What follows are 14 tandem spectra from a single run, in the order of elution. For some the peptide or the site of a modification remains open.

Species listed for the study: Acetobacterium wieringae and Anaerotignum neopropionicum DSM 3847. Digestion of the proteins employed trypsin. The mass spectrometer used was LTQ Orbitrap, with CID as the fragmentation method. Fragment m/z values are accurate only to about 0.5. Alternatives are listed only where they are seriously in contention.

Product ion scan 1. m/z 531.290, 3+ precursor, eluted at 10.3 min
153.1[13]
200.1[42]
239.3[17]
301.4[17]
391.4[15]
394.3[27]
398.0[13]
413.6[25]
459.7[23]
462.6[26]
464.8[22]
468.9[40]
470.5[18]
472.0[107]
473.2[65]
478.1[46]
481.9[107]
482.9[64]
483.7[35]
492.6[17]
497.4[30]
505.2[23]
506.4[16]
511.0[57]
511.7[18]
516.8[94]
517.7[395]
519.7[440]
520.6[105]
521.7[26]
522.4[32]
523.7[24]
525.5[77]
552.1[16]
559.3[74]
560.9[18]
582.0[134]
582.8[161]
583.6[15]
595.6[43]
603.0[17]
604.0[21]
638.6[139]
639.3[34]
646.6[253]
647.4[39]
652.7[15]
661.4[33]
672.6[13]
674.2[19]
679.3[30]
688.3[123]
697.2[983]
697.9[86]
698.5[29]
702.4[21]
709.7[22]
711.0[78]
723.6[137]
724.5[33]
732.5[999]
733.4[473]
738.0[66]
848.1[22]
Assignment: KATEEAPARPAPTPR - near certain, 99%
Calculated monoisotopic mass: 1590.8478 Da
Protein's organism: Acetobacterium wieringae
Residues whose order the peaks leave open: P7-R9, P10-R15
Ions assigned: 200.1 = b2 | 481.9 = y9^2 | 517.7 = y10^2 | 559.3 = b5 | 582.0 = y11^2 | 638.6 = y6 | 646.6 = y12^2 | 688.3 = y13-H2O^2 or y13-NH3^2 | 697.2 = y13^2 | 723.6 = y14-H2O^2 | 732.5 = y14^2

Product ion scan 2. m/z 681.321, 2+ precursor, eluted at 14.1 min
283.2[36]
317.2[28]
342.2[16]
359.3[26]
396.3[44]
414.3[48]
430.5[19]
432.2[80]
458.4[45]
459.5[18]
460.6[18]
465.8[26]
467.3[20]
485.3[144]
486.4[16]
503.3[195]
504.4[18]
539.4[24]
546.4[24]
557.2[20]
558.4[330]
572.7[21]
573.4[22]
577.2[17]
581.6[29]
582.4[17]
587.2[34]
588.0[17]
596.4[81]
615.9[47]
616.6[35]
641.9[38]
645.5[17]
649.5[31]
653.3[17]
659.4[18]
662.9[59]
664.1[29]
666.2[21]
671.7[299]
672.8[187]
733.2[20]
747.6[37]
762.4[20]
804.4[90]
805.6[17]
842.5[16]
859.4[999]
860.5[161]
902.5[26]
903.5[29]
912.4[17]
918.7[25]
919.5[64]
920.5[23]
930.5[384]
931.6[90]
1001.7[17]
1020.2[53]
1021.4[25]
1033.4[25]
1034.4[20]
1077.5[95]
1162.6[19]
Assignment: MDGKAPANMEAAR - near certain, 99%
Calculated monoisotopic mass: 1360.6228 Da
Protein's organism: Anaerotignum neopropionicum
Residues whose order the peaks leave open: G3-K4, A7-E10, A11-R13
Ions assigned: 317.2 = y3 | 414.3 = b4-H2O | 432.2 = b4 | 465.8 = y9^2 | 485.3 = b5-H2O | 503.3 = b5 | 504.4 = b5 13C | 558.4 = y11^2 | 615.9 = y12^2 | 762.4 = y7 | 859.4 = y8 | 860.5 = y8 13C | 930.5 = y9 | 931.6 = y9 13C

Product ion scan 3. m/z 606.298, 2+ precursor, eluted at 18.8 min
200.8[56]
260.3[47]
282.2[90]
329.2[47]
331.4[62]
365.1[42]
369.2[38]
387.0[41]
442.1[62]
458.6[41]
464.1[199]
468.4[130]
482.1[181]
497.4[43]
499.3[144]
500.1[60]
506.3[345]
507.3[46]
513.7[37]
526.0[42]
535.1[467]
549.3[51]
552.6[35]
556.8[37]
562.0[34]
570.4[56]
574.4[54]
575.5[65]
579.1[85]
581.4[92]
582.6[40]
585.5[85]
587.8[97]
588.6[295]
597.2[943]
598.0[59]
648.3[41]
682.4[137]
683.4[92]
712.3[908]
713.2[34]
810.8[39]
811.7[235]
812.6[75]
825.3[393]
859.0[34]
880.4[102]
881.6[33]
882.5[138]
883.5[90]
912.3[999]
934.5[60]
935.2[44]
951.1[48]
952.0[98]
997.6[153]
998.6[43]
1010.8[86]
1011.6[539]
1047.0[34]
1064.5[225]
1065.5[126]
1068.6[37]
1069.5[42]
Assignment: VTVSIDDM[Oxidation]STK - near certain, 99%
Calculated monoisotopic mass: 1210.5751 Da
Protein's organism: Anaerotignum neopropionicum
Residues whose order the peaks leave open: M8-T10
Ions assigned: 282.2 = b3-H2O | 369.2 = b4-H2O | 464.1 = y4-H2O | 482.1 = y4 | 506.3 = y9^2 | 556.8 = y10^2 | 579.1 = y5-H2O | 597.2 = y5 | 598.0 = y5 13C | 712.3 = y6 | 713.2 = y6 13C | 825.3 = y7 | 912.3 = y8 | 1011.6 = y9 | 1065.5 = b10

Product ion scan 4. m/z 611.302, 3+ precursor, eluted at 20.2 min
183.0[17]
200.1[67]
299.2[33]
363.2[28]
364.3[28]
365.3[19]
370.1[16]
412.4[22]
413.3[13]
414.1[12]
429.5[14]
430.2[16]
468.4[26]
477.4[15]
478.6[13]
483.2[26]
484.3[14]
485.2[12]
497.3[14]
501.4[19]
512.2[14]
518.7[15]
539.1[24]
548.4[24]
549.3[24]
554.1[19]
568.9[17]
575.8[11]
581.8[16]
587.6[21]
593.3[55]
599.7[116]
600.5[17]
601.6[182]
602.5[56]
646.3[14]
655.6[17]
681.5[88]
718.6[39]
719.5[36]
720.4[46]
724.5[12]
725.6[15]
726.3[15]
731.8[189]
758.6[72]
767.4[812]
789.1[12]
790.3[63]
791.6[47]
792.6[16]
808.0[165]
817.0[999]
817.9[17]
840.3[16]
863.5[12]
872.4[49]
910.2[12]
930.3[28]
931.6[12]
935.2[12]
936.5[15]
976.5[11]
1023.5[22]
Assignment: AQVATPNWSTEESQKR - very likely, 90%
Calculated monoisotopic mass: 1830.8860 Da
Protein's organism: Anaerotignum neopropionicum
Residues whose order the peaks leave open: A1-Q2, P6-E11, E12-R16
Ions assigned: 200.1 = b2 | 299.2 = b3 | 593.3 = b11^2 | 681.5 = y11^2 | 731.8 = y12^2 | 767.4 = y13^2 | 808.0 = y14-H2O^2 | 817.0 = y14^2

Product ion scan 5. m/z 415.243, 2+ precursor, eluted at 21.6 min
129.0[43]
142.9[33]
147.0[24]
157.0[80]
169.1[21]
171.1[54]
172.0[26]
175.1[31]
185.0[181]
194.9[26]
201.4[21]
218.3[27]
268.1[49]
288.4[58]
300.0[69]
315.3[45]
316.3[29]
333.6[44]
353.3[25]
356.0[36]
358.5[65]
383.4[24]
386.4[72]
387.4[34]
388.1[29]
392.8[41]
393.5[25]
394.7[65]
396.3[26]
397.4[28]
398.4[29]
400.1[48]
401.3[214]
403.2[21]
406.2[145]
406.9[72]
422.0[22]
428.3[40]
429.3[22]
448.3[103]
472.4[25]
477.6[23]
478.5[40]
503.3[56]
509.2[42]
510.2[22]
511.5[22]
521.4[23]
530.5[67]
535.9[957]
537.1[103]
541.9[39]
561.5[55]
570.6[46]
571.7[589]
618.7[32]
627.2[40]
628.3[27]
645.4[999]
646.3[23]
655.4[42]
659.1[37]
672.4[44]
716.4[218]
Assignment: IADEIIR - very likely, 95%; IADEILR - long shot, 5%
Mass alone cannot separate the I and L versions.
Calculated monoisotopic mass: 828.4705 Da
Residues whose order the peaks leave open: D3-E4
Ions assigned (first sequence): 157.0 = a2 or y1-H2O | 175.1 = y1 | 185.0 = b2 | 288.4 = y2 | 401.3 = y3 | 406.2 = prec-H2O^2 | 645.4 = y5 | 646.3 = y5 13C | 655.4 = b6 | 716.4 = y6

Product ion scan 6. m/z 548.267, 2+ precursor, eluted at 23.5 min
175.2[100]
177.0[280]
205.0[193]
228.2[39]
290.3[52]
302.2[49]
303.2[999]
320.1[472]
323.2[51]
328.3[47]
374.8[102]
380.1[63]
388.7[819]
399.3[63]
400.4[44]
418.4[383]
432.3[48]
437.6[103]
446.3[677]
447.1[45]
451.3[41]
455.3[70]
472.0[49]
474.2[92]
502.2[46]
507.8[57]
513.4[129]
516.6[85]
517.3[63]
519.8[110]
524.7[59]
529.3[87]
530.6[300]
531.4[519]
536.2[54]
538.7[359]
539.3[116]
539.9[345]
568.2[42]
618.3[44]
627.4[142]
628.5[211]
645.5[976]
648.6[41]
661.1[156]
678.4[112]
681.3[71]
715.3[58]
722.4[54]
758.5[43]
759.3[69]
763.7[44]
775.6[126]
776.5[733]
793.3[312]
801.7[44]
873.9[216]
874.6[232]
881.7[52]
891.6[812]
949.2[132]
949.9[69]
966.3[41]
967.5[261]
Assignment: GFDMNLDRK - near certain, 99%
Calculated monoisotopic mass: 1094.5179 Da
Protein's organism: Anaerotignum neopropionicum
Residues whose order the peaks leave open: R8-K9
Ions assigned: 177.0 = a2 | 205.0 = b2 | 302.2 = b3-H2O | 303.2 = y2 | 320.1 = b3 | 323.2 = y5^2 | 388.7 = y6^2 | 418.4 = y3 | 446.3 = y7^2 | 451.3 = b4 | 513.4 = y4-H2O | 519.8 = y8^2 | 531.4 = y4 | 539.3 = prec-H2O^2 | 627.4 = y5-H2O | 628.5 = y5-NH3 | 645.5 = y5 | 678.4 = b6 | 758.5 = y6-H2O | 759.3 = y6-NH3 | 776.5 = y6 | 793.3 = b7 | 874.6 = y7-NH3 | 891.6 = y7

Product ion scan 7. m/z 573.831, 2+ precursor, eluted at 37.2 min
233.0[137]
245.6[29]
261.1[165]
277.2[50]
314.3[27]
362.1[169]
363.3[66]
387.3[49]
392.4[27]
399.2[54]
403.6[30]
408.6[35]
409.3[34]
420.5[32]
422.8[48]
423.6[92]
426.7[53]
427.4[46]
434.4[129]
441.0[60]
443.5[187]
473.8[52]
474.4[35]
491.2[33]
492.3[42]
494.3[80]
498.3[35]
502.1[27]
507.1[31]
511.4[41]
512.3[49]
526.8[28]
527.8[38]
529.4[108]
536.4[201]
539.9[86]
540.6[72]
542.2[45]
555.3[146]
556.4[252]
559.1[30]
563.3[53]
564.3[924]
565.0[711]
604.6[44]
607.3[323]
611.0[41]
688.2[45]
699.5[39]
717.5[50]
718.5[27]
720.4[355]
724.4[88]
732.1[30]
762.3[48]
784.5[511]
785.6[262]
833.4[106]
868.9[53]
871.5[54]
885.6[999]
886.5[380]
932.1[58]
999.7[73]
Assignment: VDVLLAIM[Oxidation]EK - very likely, 90%
Calculated monoisotopic mass: 1145.6366 Da
Protein's organism: Anaerotignum neopropionicum
Residues whose order the peaks leave open: V1-V3, E9-K10
Ions assigned: 314.3 = b3 | 409.3 = b4-H2O | 427.4 = b4 | 536.4 = y4 | 565.0 = prec-H2O^2 | 607.3 = y5 | 720.4 = y6 | 724.4 = b7 | 833.4 = y7 | 871.5 = b8

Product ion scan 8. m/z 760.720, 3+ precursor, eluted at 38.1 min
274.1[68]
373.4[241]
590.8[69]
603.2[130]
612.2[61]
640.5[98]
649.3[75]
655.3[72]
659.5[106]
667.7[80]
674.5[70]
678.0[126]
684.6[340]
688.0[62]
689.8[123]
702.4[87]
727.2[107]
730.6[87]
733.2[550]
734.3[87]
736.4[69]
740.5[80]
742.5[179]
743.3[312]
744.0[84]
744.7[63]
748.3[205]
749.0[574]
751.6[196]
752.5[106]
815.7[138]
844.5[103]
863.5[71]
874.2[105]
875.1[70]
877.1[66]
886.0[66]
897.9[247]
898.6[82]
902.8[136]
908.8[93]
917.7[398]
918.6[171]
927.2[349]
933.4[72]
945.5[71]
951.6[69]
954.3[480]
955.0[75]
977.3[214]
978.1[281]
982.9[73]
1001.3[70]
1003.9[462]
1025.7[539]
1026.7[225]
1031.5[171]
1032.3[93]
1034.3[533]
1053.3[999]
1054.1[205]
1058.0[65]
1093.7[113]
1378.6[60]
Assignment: GIGM[Oxidation]EVSTAASC[Carbamidomethyl]VVSGSNAIVVR - very likely, 90%
Calculated monoisotopic mass: 2279.1250 Da
Residues whose order the peaks leave open: G1-A10, S11-C12, G16-I20
Ions assigned: 373.4 = y3 | 590.8 = b12^2 | 640.5 = b13^2 | 674.5 = y13^2 | 689.8 = b14^2 | 733.2 = b15^2 | 740.5 = y7-H2O | 815.7 = y8 | 844.5 = b9-H2O | 902.8 = y9 | 1003.9 = b21^2 | 1053.3 = b22^2 | 1378.6 = b14

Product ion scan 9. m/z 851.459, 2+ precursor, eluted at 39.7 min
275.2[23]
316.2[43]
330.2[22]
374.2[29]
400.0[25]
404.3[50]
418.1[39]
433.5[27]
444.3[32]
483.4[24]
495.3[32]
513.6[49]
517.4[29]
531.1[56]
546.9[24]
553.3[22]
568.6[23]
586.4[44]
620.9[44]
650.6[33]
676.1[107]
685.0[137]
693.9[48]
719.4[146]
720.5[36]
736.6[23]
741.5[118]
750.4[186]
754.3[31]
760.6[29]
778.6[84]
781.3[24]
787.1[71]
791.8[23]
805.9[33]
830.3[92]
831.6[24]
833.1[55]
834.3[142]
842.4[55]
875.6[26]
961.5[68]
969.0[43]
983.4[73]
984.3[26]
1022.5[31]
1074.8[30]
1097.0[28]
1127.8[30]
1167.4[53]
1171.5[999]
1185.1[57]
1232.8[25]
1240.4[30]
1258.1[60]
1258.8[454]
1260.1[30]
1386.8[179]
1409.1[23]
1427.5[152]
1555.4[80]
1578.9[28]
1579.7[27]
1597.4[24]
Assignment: MAIQSPLLETTIEGAK - near certain, 99%
Calculated monoisotopic mass: 1700.9019 Da
Protein's organism: Anaerotignum neopropionicum
Residues whose order the peaks leave open: M1-A2, L8-E9, G14-K16
Ions assigned: 275.2 = y3 | 316.2 = b3 | 404.3 = y4 | 444.3 = b4 | 517.4 = y5 | 531.1 = b5 | 586.4 = y11^2 | 685.0 = y13-H2O^2 | 693.9 = y13^2 | 719.4 = y7 | 720.5 = y7 13C | 741.5 = b7 | 750.4 = y14^2 | 830.3 = y8-H2O | 961.5 = y9 | 983.4 = b9 | 984.3 = b9 13C | 1074.8 = y10 | 1171.5 = y11 | 1258.8 = y12 | 1386.8 = y13 | 1427.5 = b13

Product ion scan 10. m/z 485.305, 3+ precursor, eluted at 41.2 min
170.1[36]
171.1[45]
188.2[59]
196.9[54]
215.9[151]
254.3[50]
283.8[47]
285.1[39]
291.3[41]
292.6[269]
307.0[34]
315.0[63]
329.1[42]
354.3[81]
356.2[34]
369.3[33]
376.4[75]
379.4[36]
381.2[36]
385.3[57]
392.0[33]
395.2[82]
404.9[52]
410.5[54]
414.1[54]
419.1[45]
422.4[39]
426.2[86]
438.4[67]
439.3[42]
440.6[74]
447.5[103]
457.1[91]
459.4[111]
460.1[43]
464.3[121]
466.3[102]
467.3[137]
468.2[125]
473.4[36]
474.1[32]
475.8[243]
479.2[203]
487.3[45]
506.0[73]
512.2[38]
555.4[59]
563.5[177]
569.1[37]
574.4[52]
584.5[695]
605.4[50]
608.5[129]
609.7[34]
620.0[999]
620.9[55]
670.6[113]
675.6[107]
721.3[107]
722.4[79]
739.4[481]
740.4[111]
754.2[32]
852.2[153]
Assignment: NTLDLSIIPVLKK - near certain, 99%
Calculated monoisotopic mass: 1452.8916 Da
Protein's organism: Anaerotignum neopropionicum
Residues whose order the peaks leave open: L5-I8, V10-K13
Ions assigned: 292.6 = y5^2 | 329.1 = b3 | 426.2 = b4-H2O | 447.5 = y12^3 | 487.3 = y4 | 506.0 = y9^2 | 563.5 = y10^2 | 584.5 = y5 | 620.0 = y11^2 | 670.6 = y12^2 | 739.4 = b7-H2O | 740.4 = b7-H2O 13C

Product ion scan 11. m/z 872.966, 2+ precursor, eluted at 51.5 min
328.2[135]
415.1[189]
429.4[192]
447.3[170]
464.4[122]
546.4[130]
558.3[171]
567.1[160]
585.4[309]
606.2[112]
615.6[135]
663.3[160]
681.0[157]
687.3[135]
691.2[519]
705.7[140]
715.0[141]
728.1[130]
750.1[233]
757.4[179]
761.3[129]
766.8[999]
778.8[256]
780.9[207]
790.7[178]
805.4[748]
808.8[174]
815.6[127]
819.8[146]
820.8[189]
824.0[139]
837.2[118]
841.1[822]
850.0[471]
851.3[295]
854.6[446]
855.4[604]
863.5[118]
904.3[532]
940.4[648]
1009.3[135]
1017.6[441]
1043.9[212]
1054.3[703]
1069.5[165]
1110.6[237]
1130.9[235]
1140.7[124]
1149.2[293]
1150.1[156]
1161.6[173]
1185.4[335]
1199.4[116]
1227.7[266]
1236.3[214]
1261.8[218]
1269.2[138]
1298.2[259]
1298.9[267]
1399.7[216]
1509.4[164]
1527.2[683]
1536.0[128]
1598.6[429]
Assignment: AADIIMILVNDETQAK - near certain, 99%
Calculated monoisotopic mass: 1743.9077 Da
Protein's organism: Anaerotignum neopropionicum
Residues whose order the peaks leave open: A1-I5, M6-I7, D11-E12, Q14-A15
Ions assigned: 328.2 = y3-H2O | 447.3 = y4 | 691.2 = y6 | 728.1 = b7 | 805.4 = y7 | 841.1 = b8 | 904.3 = y8 | 940.4 = b9 | 1017.6 = y9 | 1054.3 = b10 | 1261.8 = y11 | 1399.7 = b13 | 1598.6 = b15

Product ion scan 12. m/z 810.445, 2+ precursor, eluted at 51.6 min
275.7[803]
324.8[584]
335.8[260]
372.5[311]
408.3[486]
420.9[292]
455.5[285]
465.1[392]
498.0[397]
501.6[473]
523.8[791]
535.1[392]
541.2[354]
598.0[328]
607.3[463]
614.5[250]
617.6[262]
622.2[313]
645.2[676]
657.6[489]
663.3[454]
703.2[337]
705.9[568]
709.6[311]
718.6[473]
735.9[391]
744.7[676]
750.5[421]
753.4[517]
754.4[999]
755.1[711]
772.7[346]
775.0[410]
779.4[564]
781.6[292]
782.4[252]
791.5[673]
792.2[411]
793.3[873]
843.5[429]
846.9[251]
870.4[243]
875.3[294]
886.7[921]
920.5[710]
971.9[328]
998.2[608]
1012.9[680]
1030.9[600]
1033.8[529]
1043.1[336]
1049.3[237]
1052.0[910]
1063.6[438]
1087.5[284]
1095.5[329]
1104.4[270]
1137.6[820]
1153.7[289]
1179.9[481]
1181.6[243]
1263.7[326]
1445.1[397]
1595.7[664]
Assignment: STLVDALLGQSNVFR - very likely, 90%
Calculated monoisotopic mass: 1618.8679 Da
Protein's organism: Acetobacterium wieringae
Residues whose order the peaks leave open: S1-D5, L8-G9, V13-R15
Ions assigned: 420.9 = y3 | 535.1 = y4 | 622.2 = y5 | 750.5 = y6 | 870.4 = b9 | 920.5 = y8 | 1033.8 = y9 | 1087.5 = y10-NH3 | 1104.4 = y10 | 1181.6 = b12-H2O

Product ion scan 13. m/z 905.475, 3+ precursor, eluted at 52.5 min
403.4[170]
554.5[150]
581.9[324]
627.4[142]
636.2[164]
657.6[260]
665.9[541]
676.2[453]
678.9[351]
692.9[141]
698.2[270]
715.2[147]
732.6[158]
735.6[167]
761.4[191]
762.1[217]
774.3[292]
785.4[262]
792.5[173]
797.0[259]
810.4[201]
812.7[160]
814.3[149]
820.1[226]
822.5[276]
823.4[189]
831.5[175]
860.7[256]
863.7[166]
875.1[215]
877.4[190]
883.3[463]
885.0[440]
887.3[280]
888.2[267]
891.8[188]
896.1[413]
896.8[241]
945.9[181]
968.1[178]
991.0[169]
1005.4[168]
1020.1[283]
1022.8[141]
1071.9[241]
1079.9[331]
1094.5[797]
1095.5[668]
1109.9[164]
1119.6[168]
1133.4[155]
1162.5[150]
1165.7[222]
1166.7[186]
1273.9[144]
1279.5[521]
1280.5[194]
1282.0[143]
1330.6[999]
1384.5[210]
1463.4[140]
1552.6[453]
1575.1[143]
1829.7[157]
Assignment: LTAQPDIISFAGGLPAPELFPVEGM[Oxidation]K - toss-up, 60%
Ions assigned: 581.9 = y10^2 | 627.4 = b13-H2O^2 | 636.2 = b13^2 | 665.9 = y12^2 | 676.2 = y6 | 692.9 = b14^2 | 1020.1 = b20^2 | 1162.5 = y10 | 1330.6 = y12 | 1384.5 = b14 | 1552.6 = b16

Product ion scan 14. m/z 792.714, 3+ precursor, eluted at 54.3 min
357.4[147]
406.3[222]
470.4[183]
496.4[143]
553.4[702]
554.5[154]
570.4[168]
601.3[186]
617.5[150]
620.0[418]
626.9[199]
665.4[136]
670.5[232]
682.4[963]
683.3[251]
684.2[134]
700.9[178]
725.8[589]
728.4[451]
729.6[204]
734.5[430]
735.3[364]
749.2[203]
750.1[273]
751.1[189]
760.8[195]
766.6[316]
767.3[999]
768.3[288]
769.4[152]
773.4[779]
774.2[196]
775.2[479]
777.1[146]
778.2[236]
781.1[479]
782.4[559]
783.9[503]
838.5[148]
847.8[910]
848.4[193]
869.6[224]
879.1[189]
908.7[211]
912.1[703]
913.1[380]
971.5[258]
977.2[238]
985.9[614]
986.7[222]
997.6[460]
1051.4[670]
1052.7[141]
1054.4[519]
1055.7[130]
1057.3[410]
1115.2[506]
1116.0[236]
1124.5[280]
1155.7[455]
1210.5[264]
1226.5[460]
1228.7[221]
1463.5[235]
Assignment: ASIYNAM[Oxidation]PM[Oxidation]AGIDTLIEFMQK - near certain, 99%
Calculated monoisotopic mass: 2375.1211 Da
Protein's organism: Acetobacterium wieringae
Residues whose order the peaks leave open: A1-Y4, N5-A6, P8-G11, D13-T14
Ions assigned: 406.3 = y3 | 553.4 = y4 | 554.5 = y4 13C | 570.4 = b11^2 | 626.9 = b12^2 | 682.4 = y5 | 725.8 = b14-H2O^2 | 735.3 = b14^2 | 749.2 = b7-H2O | 767.3 = b7 | 768.3 = b7 13C | 782.4 = b15-H2O^2 | 847.8 = b16^2 | 879.1 = y15^2 | 908.7 = y7 | 971.5 = y17^2 | 977.2 = b18-H2O^2 | 985.9 = b18^2 | 1051.4 = b19^2 | 1116.0 = b20^2 | 1124.5 = y9